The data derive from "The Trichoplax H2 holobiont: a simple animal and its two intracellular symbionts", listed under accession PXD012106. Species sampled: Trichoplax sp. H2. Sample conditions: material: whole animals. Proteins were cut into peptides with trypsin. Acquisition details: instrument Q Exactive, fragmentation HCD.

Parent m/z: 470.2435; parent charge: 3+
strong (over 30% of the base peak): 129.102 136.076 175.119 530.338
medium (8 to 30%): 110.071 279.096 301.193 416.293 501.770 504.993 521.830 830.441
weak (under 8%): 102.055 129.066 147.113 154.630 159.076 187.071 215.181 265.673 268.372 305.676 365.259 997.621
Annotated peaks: 136.076: imm Y, 159.076: internal DA-CO, 175.119: y1+, 187.071: internal DA, 265.673: y4++, 279.096: internal YD, 301.193: y5++, 416.293: y3+, 501.770: y9++, 530.338: y4+, 830.441: y7+
Best match: KYDATNDANLKR (prob. 99%)
Elemental formula: C59H97N19O21; Monoisotopic mass: 1407.7106 Da; Bonds covered: 6 of 11; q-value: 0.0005; Source protein: ERAP1-like C-terminal domain-containing protein (TRIADDRAFT_63532, B3RHX9); Protein positions: 127-138; Observed mass: 1407.709 Da; Order not shown by the fragments: K1-D3, A4-T5, N6-D7, L10-K11